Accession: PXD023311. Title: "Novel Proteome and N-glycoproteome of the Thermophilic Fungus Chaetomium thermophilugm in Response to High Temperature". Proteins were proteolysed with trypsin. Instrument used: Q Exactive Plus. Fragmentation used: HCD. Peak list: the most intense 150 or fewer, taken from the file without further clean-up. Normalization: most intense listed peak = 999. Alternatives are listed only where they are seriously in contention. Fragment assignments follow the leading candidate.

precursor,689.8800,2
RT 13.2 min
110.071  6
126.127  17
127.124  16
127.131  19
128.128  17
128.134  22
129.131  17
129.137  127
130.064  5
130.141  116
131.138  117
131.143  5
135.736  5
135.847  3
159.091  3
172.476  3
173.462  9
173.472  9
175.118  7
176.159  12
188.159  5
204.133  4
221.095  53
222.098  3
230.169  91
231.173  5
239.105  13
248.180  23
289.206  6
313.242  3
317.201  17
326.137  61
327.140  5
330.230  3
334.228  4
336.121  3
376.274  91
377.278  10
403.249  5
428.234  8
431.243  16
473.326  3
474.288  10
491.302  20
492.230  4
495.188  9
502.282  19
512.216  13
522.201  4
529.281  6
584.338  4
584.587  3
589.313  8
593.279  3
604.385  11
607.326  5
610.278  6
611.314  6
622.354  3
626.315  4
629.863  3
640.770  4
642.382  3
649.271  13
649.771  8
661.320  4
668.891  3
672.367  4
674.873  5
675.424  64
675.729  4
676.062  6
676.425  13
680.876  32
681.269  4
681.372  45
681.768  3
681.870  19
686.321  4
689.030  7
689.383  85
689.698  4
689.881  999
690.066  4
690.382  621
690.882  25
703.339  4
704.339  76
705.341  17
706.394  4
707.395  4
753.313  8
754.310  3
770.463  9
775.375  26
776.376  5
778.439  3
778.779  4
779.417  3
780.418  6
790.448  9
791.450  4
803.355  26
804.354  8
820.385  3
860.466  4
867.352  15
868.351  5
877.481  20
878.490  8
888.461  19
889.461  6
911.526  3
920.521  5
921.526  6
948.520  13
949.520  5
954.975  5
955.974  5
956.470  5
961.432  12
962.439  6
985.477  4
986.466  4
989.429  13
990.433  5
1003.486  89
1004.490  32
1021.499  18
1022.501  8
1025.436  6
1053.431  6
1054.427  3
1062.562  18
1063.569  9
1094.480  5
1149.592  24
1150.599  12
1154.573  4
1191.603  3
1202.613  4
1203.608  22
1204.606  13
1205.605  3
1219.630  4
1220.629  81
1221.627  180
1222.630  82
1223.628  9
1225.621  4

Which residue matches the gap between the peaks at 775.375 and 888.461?
The two peaks differ by 113.086; this matches leucine or isoleucine (L/I), residue mass 113.084.

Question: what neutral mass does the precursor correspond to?
The expression (m/z − 1.00728) × 2 evaluates to 1377.745 Da.

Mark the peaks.
376.274 is y1 +K[TMT6plex], 491.302 is y2 +D, 604.385 is y3 +L, 675.424 is y4 +A, 790.448 is y5 +D, 877.481 is y6 +S, 948.520 is y7 +A, 1062.562 is y8 +N, 317.201 is b1 +[TMT6plex]-S, 431.243 is b2 +N, 502.282 is b3 +A, 589.313 is b4 +S, 704.339 is b5 +D, 775.375 is b6 +A, 888.461 is b7 +L, 1003.486 is b8 +D, 985.477 is b8-H2O, 986.466 is b8-NH3, 289.206 is a1, 403.249 is a2, 474.288 is a3, 860.466 is a7, 680.876 is precursor-H2O(2+), 681.372 is precursor-NH3(2+), 689.881 is precursor(2+), 230.169 is intact tag, 126.127 is tag reporter, 127.124 is tag reporter, 127.131 is tag reporter, 128.128 is tag reporter, 128.134 is tag reporter, 129.131 is tag reporter, 129.137 is tag reporter, 130.141 is tag reporter, 131.138 is tag reporter, 131.143 is tag reporter, 231.173 is intact tag iso1, 377.278 is y1 iso1, 676.425 is y4 iso1, 681.870 is precursor-NH3(2+) iso1, 690.382 is precursor(2+) iso1, 690.882 is precursor(2+) iso2, 705.341 is b5 iso1, 776.376 is b6 iso1, 791.450 is y5 iso1, 878.490 is y6 iso1, 889.461 is b7 iso1, 949.520 is y7 iso1, 1004.490 is b8 iso1, 1063.569 is y8 iso1

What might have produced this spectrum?
[TMT6plex]-SNASDALDK[TMT6plex] (confidence 0.99)

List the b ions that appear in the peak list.
b1, b2, b3, b4, b5, b6, b7 and b8.

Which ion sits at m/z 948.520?
The peak at m/z 948.520 belongs to y7, i.e. the last 7 residues (ASDALDK), charge 1+.

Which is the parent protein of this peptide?
Heat shock protein hsp90-like protein (CTHT_0068330, G0SH15, Chaetomium thermophilum), residues 37 to 45.

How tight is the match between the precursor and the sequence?
m/z (calc) = 689.8826; error = -3.7 ppm.